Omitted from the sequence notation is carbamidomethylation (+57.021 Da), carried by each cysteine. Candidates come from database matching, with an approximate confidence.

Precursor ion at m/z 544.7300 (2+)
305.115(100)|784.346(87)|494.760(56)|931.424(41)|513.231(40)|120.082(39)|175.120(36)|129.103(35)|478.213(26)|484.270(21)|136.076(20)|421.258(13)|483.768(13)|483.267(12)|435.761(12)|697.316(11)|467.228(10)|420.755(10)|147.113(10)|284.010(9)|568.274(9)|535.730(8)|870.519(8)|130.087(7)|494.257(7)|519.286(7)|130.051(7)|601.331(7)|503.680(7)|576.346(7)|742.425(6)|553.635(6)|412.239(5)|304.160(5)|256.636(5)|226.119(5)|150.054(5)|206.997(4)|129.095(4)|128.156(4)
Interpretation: [Acetyl]-DFSETYER
Probability correct: 90%
Molecular formula: C47H65N11O19; Calculated mass: 1087.4458 Da; Precursor error: -0.3 ppm; Matched intensity: 52%
What each peak is: imm F = 120.082, a1 = 130.051, imm Y = 136.076, y1 = 175.120, y2 = 304.160, b2 = 305.115, y3 = 467.228, parent-H2O(2+) = 535.730, y4 = 568.274, y5 = 697.316, y6 = 784.346, y7 = 931.424

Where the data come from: Sampled organism(s): Homo sapiens. Proteolytic enzyme: trypsin. Which fragmentation method? HCD.